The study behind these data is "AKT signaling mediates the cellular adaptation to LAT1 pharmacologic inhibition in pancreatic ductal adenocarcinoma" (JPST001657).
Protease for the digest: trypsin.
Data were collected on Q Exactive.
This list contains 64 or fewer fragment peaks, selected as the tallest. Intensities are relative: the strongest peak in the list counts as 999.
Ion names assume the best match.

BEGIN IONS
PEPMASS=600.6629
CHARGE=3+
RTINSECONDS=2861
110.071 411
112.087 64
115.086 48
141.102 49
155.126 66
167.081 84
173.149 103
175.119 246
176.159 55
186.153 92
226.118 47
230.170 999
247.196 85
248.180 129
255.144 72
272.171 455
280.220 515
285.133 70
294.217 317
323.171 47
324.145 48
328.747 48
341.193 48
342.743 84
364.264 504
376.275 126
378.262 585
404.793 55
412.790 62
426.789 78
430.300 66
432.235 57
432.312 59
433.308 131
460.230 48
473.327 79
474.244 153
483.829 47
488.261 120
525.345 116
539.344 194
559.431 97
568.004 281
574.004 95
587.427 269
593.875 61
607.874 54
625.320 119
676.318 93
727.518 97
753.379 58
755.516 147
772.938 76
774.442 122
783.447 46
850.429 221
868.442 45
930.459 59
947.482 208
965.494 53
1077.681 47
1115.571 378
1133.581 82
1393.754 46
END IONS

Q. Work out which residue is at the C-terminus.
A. Arginine, symbol R.

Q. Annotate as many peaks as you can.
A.
110.071	immonium H
112.087	immonium R-NH3
175.119	y1
226.118	internal PQ
230.170	intact tag
255.144	y2-NH3
272.171	y2
285.133	internal HF
294.217	b1++
323.171	internal PPQ
341.193	y3-H3PO4
342.743	b2++
378.262	b3++
426.789	b4++
460.230	internal PPQH
474.244	y8-H3PO4++
488.261	y4-H3PO4
539.344	b6++
559.431	a1
568.004	prec-H3PO4+++
587.427	b1
607.874	b7++
625.320	y5-H3PO4
727.518	a3
753.379	y6-H3PO4
755.516	b3
850.429	y7-H3PO4
947.482	y8-H3PO4
1077.681	b6
1115.571	y10-H3PO4

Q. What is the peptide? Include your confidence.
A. [TMT6plex]-K[TMT6plex]PAPPQHFS[Phospho]PR
Confidence in the match: 99%

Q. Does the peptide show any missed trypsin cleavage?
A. No site was missed.

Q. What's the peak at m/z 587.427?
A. m/z 587.427 is identified as b1, representing the first residue (K), charge 1+.

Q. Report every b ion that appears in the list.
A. b1, b2, b3, b4, b6 and b7.